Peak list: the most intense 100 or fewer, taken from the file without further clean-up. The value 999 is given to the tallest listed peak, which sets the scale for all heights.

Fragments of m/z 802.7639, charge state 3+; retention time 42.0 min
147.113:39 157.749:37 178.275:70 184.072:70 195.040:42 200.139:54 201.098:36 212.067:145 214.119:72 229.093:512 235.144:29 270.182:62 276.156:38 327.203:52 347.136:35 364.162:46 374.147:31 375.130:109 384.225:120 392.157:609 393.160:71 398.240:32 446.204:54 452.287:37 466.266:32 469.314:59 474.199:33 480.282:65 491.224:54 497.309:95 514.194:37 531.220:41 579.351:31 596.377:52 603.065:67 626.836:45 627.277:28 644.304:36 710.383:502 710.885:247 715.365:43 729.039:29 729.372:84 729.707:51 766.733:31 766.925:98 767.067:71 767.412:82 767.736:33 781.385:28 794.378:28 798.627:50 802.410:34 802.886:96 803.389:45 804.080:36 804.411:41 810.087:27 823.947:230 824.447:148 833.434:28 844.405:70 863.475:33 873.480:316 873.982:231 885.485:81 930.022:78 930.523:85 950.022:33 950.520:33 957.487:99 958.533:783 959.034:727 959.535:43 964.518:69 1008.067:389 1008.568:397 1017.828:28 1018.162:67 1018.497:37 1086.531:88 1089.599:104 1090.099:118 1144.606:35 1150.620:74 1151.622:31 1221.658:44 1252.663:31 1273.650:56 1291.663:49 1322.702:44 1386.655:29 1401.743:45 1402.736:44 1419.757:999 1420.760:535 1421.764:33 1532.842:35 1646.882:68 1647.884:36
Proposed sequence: NNYVGLVNIPTASVTGRQFVEK (0.99)
Molecular formula: C107H172N30O33
Mass error: -0.2 ppm
Intensity explained: 78%
Cleavages seen: 15 of 21
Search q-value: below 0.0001
Order not shown by the fragments: S13-V14, G16-V20
Peak assignments: [(147.113, "y1"), (201.098, "a2"), (212.067, "b2-NH3"), (214.119, "internal VN"), (229.093, "b2"), (270.182, "internal VGL"), (276.156, "y2"), (327.203, "internal LVN"), (364.162, "a3"), (374.147, "b3-H2O"), (375.130, "b3-NH3"), (384.225, "internal GLVN"), (392.157, "b3"), (393.160, "b3 iso1"), (474.199, "b4-NH3"), (491.224, "b4"), (531.220, "b5-NH3"), (644.304, "b6-NH3"), (710.383, "y13 2+"), (710.885, "y13 2+ iso1"), (766.925, "y14 2+"), (823.947, "y15 2+"), (824.447, "y15 2+ iso1"), (863.475, "y7"), (873.480, "y16 2+"), (873.982, "y16 2+ iso1"), (930.022, "y17 2+"), (930.523, "y17 2+ iso1"), (950.022, "y18-NH3 2+"), (950.520, "y18-NH3 2+ iso1"), (958.533, "y18 2+"), (959.034, "y18 2+ iso1"), (959.535, "y18 2+ iso2"), (964.518, "y8"), (1008.067, "y19 2+"), (1008.568, "y19 2+ iso1"), (1089.599, "y20 2+"), (1090.099, "y20 2+ iso1"), (1150.620, "y10"), (1151.622, "y10 iso1"), (1221.658, "y11"), (1322.702, "y12"), (1401.743, "y13-H2O"), (1402.736, "y13-H2O iso1"), (1419.757, "y13"), (1420.760, "y13 iso1"), (1421.764, "y13 iso2"), (1532.842, "y14"), (1646.882, "y15"), (1647.884, "y15 iso1")]

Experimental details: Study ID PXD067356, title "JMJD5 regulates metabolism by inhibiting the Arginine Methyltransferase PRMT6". Species in the dataset: Homo sapiens and Mus musculus. The study asks how the dioxygenase JMJD5 acts on its targets and identifies arginine hydroxylation of ISY1, which then inhibits PRMT6. These runs analyse ISY1 in the presence of wild-type or catalytically dead JMJD5, in triplicate, presumably to detect the JMJD5-dependent hydroxylation. Recorded for this sample: genotype: JMJD5 wild type. Protease for the digest: trypsin. The peptide ions were fragmented by HCD; the mass spectrometer was Orbitrap Fusion Lumos.